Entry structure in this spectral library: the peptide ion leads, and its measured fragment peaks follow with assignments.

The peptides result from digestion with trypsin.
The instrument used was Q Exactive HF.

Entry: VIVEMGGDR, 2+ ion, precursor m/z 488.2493
155.081 2
157.133 3
158.092 3 y1-NH3
169.133 1
173.127 2
175.119 23 y1
183.113 2
185.148 3
185.164 80 a2
187.108 2
192.101 3
196.145 3
197.128 3
199.107 7
201.123 16 int VE-CO
207.112 4
213.159 42 b2
224.140 2
229.117 12 int VE
230.077 2 int GGD
231.097 1
235.107 4
247.109 3
297.154 2
312.229 3 b3
330.137 2 y3-NH3
341.180 2
360.156 2 int VEM
387.161 3 y4-NH3
404.188 18 y4
518.203 2 y5-NH3
535.228 48 y5
618.326 2
643.374 3
646.262 3 y6-H2O
647.253 2
664.269 40 y6
732.403 3
763.338 100 y7
876.415 7 y8
Chance of being right: 0.99